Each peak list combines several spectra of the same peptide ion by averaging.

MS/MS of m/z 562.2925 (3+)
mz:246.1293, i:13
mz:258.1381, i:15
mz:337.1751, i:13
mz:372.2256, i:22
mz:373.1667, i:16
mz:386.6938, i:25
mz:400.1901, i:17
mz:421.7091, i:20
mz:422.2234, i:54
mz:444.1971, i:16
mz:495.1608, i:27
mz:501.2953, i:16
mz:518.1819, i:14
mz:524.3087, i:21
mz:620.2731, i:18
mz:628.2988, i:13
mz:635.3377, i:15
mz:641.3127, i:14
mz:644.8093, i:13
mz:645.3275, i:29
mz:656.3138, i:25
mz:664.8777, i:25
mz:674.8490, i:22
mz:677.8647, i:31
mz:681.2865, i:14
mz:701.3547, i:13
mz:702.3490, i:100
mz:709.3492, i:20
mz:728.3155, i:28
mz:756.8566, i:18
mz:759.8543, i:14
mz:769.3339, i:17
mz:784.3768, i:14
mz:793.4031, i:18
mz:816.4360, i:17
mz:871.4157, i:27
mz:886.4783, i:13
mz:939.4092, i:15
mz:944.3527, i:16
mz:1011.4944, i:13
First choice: FWIHGTGALGC[Carbamidomethyl]LPQK (confidence 0.90)
Modifications: carbamidomethylation on C11; Chemical formula: C78H117N21O19S; Explained intensity: 26%; Bonds covered: 5 of 14
Assigned peaks: y2-NH3 258.14 | y3 372.23 | b7++ 400.19 | y5-NH3 628.30 | b5 641.31 | y5 645.33 | y6 702.35 | y8 886.48

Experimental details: The sample under study is from Zea mays. Fragmentation mode: CID.